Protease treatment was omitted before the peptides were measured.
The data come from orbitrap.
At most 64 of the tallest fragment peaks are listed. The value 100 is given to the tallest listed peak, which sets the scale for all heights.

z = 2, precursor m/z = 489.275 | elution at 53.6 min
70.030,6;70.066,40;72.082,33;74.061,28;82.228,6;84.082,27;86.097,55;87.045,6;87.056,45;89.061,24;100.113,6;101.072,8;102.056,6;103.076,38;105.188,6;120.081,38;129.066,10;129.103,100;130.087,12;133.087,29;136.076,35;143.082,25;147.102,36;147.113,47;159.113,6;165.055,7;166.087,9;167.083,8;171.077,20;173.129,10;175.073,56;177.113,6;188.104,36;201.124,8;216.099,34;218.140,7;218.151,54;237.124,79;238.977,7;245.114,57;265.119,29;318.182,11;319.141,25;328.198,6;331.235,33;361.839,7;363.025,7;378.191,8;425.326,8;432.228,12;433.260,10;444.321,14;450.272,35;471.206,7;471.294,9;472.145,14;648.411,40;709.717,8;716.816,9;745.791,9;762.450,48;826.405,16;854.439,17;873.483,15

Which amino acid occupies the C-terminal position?
K (lysine).

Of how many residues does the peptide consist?
9 amino acid residues.

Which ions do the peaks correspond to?
imm T 74.061 | imm K-NH3 84.082 | imm L/I 86.097 | a1 87.056 | imm F 120.081 | y1-H2O 129.103 | y1-NH3 130.087 | y1 147.113 | a2 188.104 | y2-NH3 201.124 | b2 216.099 | y2 218.151 | int. GFI 318.182 | int. NGF 319.141 | y3 331.235 | int. NGFI 432.228 | y4 444.321 | y6 648.411 | y7 762.450

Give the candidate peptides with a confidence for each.
NTNGFIIAK - very high

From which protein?
Adhesion G-protein coupled receptor V1 (ADGRV1, Q8WXG9), residues 1366 to 1374.

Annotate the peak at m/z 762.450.
Peak m/z 762.450 -> y7: the last 7 residues (NGFIIAK), charge 1+.

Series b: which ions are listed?
b2.